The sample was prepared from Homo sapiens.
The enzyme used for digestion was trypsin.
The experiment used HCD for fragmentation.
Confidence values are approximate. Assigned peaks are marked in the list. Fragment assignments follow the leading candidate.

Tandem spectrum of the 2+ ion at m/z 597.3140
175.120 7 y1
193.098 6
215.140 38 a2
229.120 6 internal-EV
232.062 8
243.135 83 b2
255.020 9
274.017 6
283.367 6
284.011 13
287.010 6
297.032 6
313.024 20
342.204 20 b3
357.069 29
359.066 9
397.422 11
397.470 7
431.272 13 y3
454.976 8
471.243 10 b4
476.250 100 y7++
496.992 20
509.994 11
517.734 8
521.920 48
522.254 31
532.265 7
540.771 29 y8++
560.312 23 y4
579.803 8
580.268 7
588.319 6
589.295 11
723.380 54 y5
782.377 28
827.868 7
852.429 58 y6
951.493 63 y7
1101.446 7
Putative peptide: LEVEYEQKR [confident, 99%]
Modifications: none | Molecular formula: C52H84N14O18 | Calculated monoisotopic mass: 1192.6088 Da | Precursor mass error: +3.9 ppm | Intensity explained: 60% | Bonds covered: 7 of 8 | Species: Homo sapiens | Precursor neutral mass: 1192.613 Da | Order not shown by the fragments: Q7-K8